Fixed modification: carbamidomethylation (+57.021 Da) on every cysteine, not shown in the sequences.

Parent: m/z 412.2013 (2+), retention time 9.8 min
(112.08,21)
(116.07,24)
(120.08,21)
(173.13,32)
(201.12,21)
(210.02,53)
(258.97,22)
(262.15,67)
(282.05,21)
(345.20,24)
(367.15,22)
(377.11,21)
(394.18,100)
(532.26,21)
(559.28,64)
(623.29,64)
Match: TVVM(ox)DSR (outside chance, 25%)
Measured neutral mass: 822.388 Da
Identified fragments:
a2 173.13
b2 201.12
y2 262.15
y5-CH4SO 559.28
y5 623.29

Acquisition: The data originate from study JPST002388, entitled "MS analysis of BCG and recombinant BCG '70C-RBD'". The study checks expression of a recombinant fusion protein (MPB70 C-terminal region with the SARS-CoV-2 spike receptor-binding domain) in Mycobacterium bovis BCG. Culture filtrate and cell lysate of parental BCG and recombinant BCG 70C-RBD were separated by SDS-PAGE, and bands near 40 and 60 kDa were analysed by LC-MS/MS. Enzymatic digestion was performed using trypsin. Instrument of acquisition: TripleTOF 5600.